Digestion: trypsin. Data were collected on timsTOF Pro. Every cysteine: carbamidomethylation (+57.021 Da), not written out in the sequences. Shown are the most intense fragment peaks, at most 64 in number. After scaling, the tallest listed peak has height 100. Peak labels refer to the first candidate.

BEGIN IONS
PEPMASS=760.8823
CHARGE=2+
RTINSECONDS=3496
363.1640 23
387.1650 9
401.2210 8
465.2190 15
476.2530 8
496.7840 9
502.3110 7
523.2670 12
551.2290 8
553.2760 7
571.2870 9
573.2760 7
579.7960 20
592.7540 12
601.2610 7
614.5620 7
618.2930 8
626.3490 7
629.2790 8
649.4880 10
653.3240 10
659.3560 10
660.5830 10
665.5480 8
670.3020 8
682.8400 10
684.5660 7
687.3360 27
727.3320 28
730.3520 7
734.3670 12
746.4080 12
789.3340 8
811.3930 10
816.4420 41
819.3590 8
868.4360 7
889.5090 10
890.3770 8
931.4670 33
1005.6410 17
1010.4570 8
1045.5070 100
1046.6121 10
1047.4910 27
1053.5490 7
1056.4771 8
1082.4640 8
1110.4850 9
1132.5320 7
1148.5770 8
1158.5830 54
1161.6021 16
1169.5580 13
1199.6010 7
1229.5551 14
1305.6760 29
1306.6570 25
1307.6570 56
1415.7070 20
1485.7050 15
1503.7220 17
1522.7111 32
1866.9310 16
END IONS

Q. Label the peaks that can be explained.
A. b3 (363.1640), b4 (476.2530), y4 (502.3110), y9^2 (523.2670), y10-NH3^2 (571.2870), b5-NH3 (573.2760), y10^2 (579.7960), y11^2 (653.3240), y7 (816.4420), y8 (931.4670), y9 (1045.5070), b10 (1132.5320), y10 (1158.5830), y11 (1305.6760), y12-H2O (1415.7070)

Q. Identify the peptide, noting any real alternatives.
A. SQFLNDANELEIK [0.99]

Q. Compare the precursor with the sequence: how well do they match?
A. The calculated m/z equals 760.8832; accordingly, the error equals -1.2 ppm.